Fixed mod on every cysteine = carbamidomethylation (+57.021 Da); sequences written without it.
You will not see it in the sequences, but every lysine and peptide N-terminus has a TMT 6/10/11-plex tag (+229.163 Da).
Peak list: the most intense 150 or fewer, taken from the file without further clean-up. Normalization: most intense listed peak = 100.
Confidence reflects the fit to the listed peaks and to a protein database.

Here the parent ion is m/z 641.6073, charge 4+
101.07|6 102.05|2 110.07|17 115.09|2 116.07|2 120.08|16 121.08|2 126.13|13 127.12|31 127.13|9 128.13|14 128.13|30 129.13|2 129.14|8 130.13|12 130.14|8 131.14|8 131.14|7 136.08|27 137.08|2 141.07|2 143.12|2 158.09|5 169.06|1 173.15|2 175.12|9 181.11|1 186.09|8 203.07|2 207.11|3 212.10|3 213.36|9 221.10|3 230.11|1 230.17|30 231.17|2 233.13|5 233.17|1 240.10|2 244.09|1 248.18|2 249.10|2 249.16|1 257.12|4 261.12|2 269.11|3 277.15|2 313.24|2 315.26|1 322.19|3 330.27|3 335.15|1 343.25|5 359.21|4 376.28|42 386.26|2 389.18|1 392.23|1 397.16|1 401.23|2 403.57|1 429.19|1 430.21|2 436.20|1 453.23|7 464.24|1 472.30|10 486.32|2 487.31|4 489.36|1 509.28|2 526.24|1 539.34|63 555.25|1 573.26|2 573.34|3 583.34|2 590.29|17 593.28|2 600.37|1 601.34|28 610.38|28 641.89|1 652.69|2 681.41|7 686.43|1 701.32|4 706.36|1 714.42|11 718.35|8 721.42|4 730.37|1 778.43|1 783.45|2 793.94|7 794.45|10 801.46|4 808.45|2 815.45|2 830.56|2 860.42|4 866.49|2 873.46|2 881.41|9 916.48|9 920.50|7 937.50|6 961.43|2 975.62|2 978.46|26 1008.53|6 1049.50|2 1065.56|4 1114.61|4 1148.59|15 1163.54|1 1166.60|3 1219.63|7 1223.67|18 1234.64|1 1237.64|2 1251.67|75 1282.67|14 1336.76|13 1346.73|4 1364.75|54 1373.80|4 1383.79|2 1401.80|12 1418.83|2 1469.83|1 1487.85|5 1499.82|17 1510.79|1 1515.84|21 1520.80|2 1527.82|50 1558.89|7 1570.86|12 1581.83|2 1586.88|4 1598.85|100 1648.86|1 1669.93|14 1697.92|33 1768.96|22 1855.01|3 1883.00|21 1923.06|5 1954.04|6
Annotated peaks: y1 +K 376.28, y2 +Y 539.34, y3 +A 610.38, y4 +A 681.41, y6 +AN 866.49, b1 +E 359.21, b2 +L 472.30, b5 +YER 920.50, b6(2+) +P 509.28, b7 +P 1114.61, b8 +H 1251.67, b9 +L 1364.75, b10 +Y 1527.82, b11 +A 1598.85, b12 +V 1697.92, b13 +A 1768.96, b14 +N 1883.00, b15 +A 1954.04, y5-17 778.43, b8-17 1234.64, b9-18 1346.73, b10-17 1510.79, b11-17 1581.83, a8 1223.67, a9 1336.76, a10 1499.82, a11 1570.86, a12 1669.93, a14 1855.01, internal AN-28 158.09, internal AN 186.09, internal LY-28 249.16, internal ANA 257.12, internal LY 277.15, imm. E 102.05, imm. H 110.07, imm. Y 136.08, tag ion 230.17, tag reporter 126.13, tag reporter 127.12, tag reporter 127.13, tag reporter 128.13, tag reporter 128.13, tag reporter 129.13, tag reporter 129.14, tag reporter 130.13, tag reporter 130.14, tag reporter 131.14, tag reporter 131.14, imm. Y 13C 137.08, tag ion 13C 231.17
Best hit: ELYERPPHLYAVANAAYK
Assignment confidence: firm
Calculated mass: 2562.4000 Da
Matched intensity: 67%
Bond coverage: 15 of 17
Protein match: Unconventional myosin-Ig (MYO1G, B0I1T2)
Residues: 70-87

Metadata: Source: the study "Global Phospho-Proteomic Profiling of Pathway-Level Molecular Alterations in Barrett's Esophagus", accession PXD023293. The sample was obtained from Homo sapiens. The sample: material: esophageal biopsy; multiplexed: Barrett's esophagus, paired adjacent normal and non-Barrett's control biopsies. The digest was prepared with trypsin. Mass spectrometer: Q Exactive HF-X. Charge deconvolution was applied to those fragments whose charge was readable.